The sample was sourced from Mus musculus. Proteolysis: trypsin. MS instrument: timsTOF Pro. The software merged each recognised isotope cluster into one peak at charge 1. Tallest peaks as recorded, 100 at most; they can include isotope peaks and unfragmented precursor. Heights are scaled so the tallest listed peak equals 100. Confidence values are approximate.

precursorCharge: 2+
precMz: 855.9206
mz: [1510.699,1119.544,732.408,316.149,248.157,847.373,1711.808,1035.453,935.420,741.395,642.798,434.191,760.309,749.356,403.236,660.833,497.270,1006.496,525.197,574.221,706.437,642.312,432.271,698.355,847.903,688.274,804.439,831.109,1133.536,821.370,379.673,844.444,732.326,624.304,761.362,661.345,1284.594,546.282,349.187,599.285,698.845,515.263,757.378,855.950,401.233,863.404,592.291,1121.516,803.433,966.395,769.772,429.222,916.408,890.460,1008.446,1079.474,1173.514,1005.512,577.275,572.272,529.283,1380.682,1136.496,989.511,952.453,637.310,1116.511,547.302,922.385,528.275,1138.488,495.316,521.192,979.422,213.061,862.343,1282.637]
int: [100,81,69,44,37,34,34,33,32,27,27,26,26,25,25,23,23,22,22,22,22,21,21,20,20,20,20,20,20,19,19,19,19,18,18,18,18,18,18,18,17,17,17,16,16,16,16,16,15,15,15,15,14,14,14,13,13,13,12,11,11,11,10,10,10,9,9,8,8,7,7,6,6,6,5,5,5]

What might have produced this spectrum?
SLDLYNDSAHYALTK 99%

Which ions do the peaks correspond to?
- 248.157: y2
- 732.408: y6
- 803.433: y7
- 890.460: y8
- 1005.512: y9
- 1119.544: y10
- 698.355: y12^2
- 1510.699: y13
- 316.149: b3
- 592.291: b5
- 821.370: b7
- 979.422: b9
- 1116.511: b10

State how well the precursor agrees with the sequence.
Using the theoretical m/z of 855.9203, one obtains an error of +0.3 ppm.

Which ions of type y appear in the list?
y2, y6, y7, y8, y9, y10, y12 and y13.

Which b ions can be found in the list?
b3, b5, b7, b9 and b10.